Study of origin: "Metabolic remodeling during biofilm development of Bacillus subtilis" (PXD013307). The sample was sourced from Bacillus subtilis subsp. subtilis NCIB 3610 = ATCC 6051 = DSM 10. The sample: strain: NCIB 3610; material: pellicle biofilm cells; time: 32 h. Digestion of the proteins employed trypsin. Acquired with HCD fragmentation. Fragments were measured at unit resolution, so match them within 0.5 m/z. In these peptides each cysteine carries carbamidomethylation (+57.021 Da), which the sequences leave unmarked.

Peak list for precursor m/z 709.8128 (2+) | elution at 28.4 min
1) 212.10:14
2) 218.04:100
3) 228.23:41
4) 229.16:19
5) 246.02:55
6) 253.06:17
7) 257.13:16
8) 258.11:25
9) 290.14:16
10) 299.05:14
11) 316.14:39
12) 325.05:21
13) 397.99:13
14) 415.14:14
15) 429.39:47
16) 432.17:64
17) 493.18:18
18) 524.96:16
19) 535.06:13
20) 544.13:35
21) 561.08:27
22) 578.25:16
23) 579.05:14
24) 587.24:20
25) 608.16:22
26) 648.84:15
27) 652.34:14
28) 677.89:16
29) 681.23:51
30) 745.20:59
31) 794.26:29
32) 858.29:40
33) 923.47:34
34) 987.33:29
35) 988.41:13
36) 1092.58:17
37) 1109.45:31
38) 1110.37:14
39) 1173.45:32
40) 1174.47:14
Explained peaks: 493.18 y4; 608.16 y5 +D; 745.20 y6 +H; 858.29 y7 +I; 987.33 y8 +E; 1173.45 y9 +W; 587.24 y9++; 246.02 b2 +NM; 432.17 b3 +W; 561.08 b4 +E; 257.13 y2-H2O; 258.11 y2-NH3; 578.25 y9-H2O++; 415.14 b3-NH3; 544.13 b4-NH3; 794.26 b6-NH3; 218.04 a2; 988.41 y8 isotope; 1174.47 y9 isotope
What it could be: {"NMWEIHDM(+15.99)AQK": "near certain, 99%"}
Theoretical neutral mass: 1417.6119 Da | Mass error: -0.6 ppm | Backbone bonds with an ion: 6 of 10 | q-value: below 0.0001 | Protein: Antilisterial bacteriocin subtilosin biosynthesis protein AlbA (albA, P71011) | Location: 270-280 | Order not fixed by the main ion series: N1-M2, M8-K11